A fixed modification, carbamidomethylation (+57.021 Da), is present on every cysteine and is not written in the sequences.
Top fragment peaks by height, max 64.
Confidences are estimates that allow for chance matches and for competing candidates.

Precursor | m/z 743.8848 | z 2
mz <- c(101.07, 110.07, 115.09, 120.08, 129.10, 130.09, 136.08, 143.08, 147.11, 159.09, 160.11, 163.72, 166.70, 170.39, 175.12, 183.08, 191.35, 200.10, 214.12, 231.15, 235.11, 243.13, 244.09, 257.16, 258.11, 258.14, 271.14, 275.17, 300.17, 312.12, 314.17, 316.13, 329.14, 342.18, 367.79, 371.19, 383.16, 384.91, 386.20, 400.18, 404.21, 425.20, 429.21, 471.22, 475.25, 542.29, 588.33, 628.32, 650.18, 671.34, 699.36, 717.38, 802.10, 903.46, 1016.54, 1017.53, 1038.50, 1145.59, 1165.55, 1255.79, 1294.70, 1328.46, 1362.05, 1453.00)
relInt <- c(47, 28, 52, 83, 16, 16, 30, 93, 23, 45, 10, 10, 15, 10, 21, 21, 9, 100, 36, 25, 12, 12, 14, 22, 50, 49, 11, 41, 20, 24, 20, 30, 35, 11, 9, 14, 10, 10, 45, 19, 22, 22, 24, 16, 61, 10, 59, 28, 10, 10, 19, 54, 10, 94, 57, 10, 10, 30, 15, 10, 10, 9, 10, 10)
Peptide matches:
1) AAAQELWELAEQK 0.99
Mods: none; Chemical formula: C66H103N17O22; Calculated mass: 1485.7464 Da; Precursor error: +5.8 ppm; Protein match: Biliverdin reductase A (BLVRA, P53004); Species: Homo sapiens; Observed mass: 1485.755 Da
Matched peaks: imm. Q (101.07) | a2 (115.09) | y1-H2O (129.10) | y1-NH3 (130.09) | b2 (143.08) | y1 (147.11) | imm. W (159.09) | AQ internal (200.10) | b3 (214.12) | EL internal (243.13) | y2-H2O (257.16) | QE internal (258.11) | y2-NH3 (258.14) | AAQ internal (271.14) | y2 (275.17) | LW internal (300.17) | ELA internal (314.17) | WE internal (316.13) | AQE internal (329.14) | b4 (342.18) | QEL internal (371.19) | y3-H2O (386.20) | AAQE internal (400.18) | y3 (404.21) | ELW internal (429.21) | b5 (471.22) | y4 (475.25) | y5 (588.33) | y10-H2O++ (628.32) | y6 (717.38) | y7 (903.46) | y8 (1016.54) | y9 (1145.59)

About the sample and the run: The analysed material came from Homo sapiens. Conditions of this sample: clinical group: histologically normal; time: adult; material: lung; extract: basic reversed-phase peptide fractionation; method: basic reversed-phase fractionation, LTQ Orbitrap Velos; fraction: 04. Fragmentation = HCD.